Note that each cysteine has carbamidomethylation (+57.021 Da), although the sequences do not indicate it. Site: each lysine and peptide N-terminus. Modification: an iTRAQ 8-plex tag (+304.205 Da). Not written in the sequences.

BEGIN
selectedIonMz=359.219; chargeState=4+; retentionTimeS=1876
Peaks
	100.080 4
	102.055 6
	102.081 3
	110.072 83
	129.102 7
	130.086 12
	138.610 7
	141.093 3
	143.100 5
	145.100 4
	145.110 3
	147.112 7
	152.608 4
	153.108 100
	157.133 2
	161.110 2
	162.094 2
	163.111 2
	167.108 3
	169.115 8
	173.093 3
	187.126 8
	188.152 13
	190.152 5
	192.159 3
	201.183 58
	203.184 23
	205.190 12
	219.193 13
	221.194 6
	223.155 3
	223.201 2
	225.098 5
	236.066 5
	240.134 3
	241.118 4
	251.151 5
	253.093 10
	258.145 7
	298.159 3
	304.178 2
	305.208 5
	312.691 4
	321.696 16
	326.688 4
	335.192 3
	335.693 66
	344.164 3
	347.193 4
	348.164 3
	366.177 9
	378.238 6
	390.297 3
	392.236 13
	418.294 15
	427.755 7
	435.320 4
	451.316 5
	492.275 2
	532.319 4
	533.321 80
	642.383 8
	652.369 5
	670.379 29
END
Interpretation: LDHLAEK (near certain, 99%)
Formula: C50[13C]14H108N16[15N]2O18; Calculated mass: 1432.8499 Da; Intensity explained: 48%; Cleavages seen: 6 of 6; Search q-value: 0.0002; Order not shown by the fragments: none
Annotated peaks: imm E 102.06; imm H 110.07; internal HL-28 223.16; internal DH-28 225.10; internal HL 251.15; internal DH 253.09; intact tag 305.21; b3-18(2+) 326.69; b3(2+) 335.69; internal DHL 366.18; a1 390.30; b4(2+) 392.24; b1 418.29; b5(2+) 427.76; y1 451.32; b6(2+) 492.28; b2 533.32; a3 642.38; b3-18 652.37; b3 670.38

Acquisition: Source organism: Homo sapiens. Sample conditions: material: uterosacral ligament connective tissue. The digest was prepared with trypsin. These spectra were measured on Q Exactive.